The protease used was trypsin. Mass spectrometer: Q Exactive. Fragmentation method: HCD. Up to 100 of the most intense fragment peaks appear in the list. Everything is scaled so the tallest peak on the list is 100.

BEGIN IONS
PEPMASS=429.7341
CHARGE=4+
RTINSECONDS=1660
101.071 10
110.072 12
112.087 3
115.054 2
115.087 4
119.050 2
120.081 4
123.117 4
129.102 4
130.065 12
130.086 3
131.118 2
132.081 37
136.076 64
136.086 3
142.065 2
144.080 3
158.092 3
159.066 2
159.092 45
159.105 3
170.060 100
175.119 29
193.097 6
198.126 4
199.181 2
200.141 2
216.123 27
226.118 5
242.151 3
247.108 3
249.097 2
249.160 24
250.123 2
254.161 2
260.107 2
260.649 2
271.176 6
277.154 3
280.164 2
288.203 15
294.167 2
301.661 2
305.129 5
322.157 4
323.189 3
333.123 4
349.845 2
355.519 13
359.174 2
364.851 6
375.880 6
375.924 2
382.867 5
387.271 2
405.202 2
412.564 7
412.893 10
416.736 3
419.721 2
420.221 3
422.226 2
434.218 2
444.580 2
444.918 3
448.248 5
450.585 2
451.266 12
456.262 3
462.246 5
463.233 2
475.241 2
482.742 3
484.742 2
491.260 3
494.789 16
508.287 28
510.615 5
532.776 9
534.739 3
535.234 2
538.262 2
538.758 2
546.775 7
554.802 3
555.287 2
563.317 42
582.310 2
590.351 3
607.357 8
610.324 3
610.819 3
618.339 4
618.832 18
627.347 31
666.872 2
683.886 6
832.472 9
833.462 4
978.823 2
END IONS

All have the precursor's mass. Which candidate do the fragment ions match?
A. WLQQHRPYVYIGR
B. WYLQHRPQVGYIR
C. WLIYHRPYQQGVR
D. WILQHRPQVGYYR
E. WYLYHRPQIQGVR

WYLQHRPQVGYIR (B).

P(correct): 99%
Peak annotations:
imm. Q 101.071
imm. H 110.072
imm. R-NH3 112.087
imm. Y 136.076
y1-NH3 158.092
imm. W 159.092
y1 175.119
internal-PQ 226.118
internal-LQ 242.151
internal-YL-CO 249.160
internal-RP 254.161
y2-NH3 271.176
internal-YL 277.154
y2 288.203
internal-HR 294.167
a2 322.157
y9 3+ 375.880
y7 2+ 416.736
internal-QHR 422.226
b6-NH3 2+ 434.218
y3 451.266
y11 3+ 456.262
b3 463.233
b7-NH3 2+ 482.742
b7 2+ 491.260
y8 2+ 494.789
y4 508.287
y12 3+ 510.615
b8-NH3 2+ 546.775
y9-NH3 2+ 554.802
b8 2+ 555.287
y9 2+ 563.317
y5 607.357
y10-NH3 2+ 618.832
y10 2+ 627.347
y11 2+ 683.886
y7 832.472